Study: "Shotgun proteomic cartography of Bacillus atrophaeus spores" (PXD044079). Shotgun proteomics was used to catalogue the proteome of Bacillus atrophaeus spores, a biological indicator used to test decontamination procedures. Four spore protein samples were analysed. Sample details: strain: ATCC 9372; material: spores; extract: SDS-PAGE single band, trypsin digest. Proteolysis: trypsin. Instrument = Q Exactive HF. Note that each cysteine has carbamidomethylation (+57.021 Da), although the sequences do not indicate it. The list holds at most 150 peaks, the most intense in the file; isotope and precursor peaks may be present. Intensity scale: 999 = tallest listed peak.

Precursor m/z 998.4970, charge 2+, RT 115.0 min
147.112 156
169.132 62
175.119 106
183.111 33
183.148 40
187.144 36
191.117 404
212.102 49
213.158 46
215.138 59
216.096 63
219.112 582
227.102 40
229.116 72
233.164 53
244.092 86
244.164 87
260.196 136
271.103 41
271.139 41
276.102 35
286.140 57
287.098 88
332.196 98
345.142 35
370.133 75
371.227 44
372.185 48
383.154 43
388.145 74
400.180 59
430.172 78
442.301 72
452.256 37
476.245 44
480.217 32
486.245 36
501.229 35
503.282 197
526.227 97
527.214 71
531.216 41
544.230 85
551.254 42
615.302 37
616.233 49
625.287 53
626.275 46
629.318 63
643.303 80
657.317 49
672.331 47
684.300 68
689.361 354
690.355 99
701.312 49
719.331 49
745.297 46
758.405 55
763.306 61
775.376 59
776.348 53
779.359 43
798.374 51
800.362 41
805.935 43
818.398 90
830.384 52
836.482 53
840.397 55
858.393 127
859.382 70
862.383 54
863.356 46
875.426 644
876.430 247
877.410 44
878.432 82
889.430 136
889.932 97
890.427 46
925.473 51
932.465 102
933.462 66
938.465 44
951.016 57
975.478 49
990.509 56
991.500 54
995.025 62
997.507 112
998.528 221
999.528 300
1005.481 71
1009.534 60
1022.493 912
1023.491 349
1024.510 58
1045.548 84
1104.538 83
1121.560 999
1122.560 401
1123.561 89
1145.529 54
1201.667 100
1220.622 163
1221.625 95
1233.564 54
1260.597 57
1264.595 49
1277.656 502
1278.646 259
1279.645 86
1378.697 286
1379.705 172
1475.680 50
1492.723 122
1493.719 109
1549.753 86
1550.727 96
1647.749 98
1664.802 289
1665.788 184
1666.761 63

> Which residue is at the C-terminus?
Lysine, i.e. K.

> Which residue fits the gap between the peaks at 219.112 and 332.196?
The match is leucine or isoleucine (L/I): gap 113.084, residue mass 113.084.

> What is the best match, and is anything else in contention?
  AFLN(deam)GNTGVVFGEWNEIK, 95%

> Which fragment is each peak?
y1 at 147.112 | a2 at 191.117 | internal NT at 216.096 | b2 at 219.112 | internal LN(deam) at 229.116 | internal NE at 244.092 | y2 at 260.196 | internal LN(deam)G at 286.140 | internal N(deam)GN at 287.098 | b3 at 332.196 | y3-H2O at 371.227 | internal NTGV at 372.185 | internal N(deam)GNT at 388.145 | internal LN(deam)GN at 400.180 | internal EWN at 430.172 | y4-NH3 at 486.245 | y4 at 503.282 | y5-NH3 at 672.331 | y5 at 689.361 | b7-H2O at 701.312 | b7 at 719.331 | y14^2+ at 775.376 | b8 at 776.348 | y6 at 818.398 | b9-NH3 at 858.393 | b9 at 875.426 | b9 iso1 at 876.430 | y16^2+ at 889.430 | y16^2+ iso1 at 889.932 | y16^2+ iso2 at 890.427 | y8-NH3 at 1005.481 | y8 at 1022.493 | y8 iso1 at 1023.491 | b11-NH3 at 1104.538 | b11 at 1121.560 | b11 iso1 at 1122.560 | b11 iso2 at 1123.561 | y10 at 1220.622 | y10 iso1 at 1221.625 | y11-NH3 at 1260.597 | y11 at 1277.656 | y12 at 1378.697 | y12 iso1 at 1379.705 | b14-H2O at 1475.680 | y13 at 1492.723 | y13 iso1 at 1493.719 | y14 at 1549.753 | y15-NH3 at 1647.749 | y15 at 1664.802